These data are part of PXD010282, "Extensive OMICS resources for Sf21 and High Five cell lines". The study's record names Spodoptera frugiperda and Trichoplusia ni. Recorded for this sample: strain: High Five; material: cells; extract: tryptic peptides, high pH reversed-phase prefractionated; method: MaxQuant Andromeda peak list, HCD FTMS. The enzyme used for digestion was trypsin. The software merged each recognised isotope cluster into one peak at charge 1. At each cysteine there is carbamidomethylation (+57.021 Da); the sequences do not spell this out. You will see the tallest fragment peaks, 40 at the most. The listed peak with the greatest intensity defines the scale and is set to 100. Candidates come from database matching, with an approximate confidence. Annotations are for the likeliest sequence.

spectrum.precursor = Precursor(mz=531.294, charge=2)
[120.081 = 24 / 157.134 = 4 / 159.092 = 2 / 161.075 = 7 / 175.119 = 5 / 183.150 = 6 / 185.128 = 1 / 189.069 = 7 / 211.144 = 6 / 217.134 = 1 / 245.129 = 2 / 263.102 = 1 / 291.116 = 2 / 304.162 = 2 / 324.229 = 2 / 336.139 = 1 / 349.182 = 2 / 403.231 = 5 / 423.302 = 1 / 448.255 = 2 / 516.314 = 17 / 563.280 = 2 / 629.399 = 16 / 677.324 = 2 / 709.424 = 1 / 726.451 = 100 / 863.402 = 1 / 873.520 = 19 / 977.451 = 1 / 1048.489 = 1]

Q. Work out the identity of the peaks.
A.
120.081 → immonium F
161.075 → a2+
175.119 → y1+
183.150 → int PL-CO
189.069 → b2+
211.144 → int PL
217.134 → int FP-CO
245.129 → int FP
304.162 → y2+
324.229 → int PLI
336.139 → b3+
403.231 → y3+
516.314 → y4+
629.399 → y5+
709.424 → y6-NH3+
726.451 → y6+
873.520 → y7+

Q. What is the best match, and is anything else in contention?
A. GMFPLIVER
Reliability: 99%